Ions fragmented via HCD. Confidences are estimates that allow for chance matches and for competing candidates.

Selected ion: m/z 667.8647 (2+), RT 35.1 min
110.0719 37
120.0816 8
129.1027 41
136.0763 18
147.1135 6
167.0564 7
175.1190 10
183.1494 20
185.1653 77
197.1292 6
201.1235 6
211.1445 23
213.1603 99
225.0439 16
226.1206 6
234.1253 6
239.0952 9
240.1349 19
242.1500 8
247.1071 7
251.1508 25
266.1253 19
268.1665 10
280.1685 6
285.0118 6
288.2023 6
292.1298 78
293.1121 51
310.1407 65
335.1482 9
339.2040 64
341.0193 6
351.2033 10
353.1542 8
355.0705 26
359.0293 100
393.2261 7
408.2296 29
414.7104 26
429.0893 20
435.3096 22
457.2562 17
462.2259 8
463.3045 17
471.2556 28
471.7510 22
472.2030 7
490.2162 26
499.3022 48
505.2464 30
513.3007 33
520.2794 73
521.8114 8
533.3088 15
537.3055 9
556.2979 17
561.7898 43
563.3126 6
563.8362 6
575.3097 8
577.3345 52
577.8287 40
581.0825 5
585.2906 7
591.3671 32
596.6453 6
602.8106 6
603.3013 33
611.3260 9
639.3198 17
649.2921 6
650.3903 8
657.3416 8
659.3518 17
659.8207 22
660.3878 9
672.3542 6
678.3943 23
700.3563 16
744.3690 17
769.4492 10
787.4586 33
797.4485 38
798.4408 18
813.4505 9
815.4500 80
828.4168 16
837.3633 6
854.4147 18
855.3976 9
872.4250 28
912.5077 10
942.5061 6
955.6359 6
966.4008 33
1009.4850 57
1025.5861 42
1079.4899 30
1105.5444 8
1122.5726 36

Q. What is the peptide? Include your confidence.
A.
* IVIHQSHPLQY [secure]

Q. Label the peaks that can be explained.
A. 110.0719 (imm. H), 136.0763 (imm. Y), 183.1494 (internal PL-CO), 185.1653 (a(2)), 211.1445 (internal PL), 213.1603 (b(2)), 242.1500 (internal LQ), 251.1508 (internal IH), 266.1253 (internal HQ), 292.1298 (y(2)-H2O), 293.1121 (y(2)-NH3), 310.1407 (y(2)), 339.2040 (internal PLQ), 408.2296 (b(7) 2+), 435.3096 (a(4)), 463.3045 (b(4)), 490.2162 (internal HQSH), 505.2464 (y(8) 2+), 513.3007 (b(9) 2+), 520.2794 (y(4)), 561.7898 (y(9) 2+), 577.3345 (b(10) 2+), 591.3671 (b(5)), 602.8106 (y(10)-NH3 2+), 611.3260 (y(10) 2+), 657.3416 (y(5)), 659.3518 (p-NH3 2+), 660.3878 (b(6)-H2O), 678.3943 (b(6)), 744.3690 (y(6)), 787.4586 (a(7)), 797.4485 (b(7)-H2O), 798.4408 (b(7)-NH3), 815.4500 (b(7)), 854.4147 (y(7)-H2O), 855.3976 (y(7)-NH3), 872.4250 (y(7)), 912.5077 (b(8)), 1009.4850 (y(8)), 1025.5861 (b(9)), 1105.5444 (y(9)-NH3), 1122.5726 (y(9))